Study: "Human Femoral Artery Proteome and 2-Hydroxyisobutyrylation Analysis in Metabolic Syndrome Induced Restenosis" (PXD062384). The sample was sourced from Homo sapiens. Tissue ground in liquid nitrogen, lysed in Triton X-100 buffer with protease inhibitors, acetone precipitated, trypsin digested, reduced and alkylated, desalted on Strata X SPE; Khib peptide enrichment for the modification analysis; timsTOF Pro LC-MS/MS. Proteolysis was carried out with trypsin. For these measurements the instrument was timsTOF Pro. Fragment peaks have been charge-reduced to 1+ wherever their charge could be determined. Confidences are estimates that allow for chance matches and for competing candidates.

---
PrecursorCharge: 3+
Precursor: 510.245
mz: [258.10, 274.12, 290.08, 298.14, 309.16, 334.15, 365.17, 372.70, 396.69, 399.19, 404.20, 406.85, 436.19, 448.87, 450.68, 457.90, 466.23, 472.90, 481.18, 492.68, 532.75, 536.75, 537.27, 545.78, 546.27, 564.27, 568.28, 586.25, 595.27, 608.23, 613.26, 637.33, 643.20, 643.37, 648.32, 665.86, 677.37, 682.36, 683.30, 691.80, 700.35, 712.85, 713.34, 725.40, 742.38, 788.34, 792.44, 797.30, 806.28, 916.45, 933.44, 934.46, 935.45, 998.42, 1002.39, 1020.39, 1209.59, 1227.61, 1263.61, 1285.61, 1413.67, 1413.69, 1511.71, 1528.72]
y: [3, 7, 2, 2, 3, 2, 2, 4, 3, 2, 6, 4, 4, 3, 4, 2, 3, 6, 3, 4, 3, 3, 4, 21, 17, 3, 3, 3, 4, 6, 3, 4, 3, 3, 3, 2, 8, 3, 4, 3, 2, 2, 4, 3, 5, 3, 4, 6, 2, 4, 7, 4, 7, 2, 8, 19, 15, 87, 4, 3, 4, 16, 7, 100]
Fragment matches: 1528.72 parent; 1227.61 y9; 545.78 y8^2+; 546.27 y4-18; 1413.69 y10; 1209.59 y9-18; 677.37 y5; 274.12 a2; 683.30 b10-17^2+; 436.19 y3; 916.45 y7-18; 934.46 y7; 595.27 b4; 537.27 y8-17^2+; 691.80 b10^2+; 788.34 int PC[Carbamidomethyl]LKC[Carbamidomethyl]E; 298.14 b4^2+
Shortlist:
#1 DWHRPC[Carbamidomethyl]LKC[Carbamidomethyl]EK [0.99]
Mods: carbamidomethylation on C6 and carbamidomethylation on C9
Matched intensity: 61%
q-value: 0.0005
Neutral mass: 1527.713 Da
Residues whose order the peaks leave open: P5-C6, L7-K8, C9-E10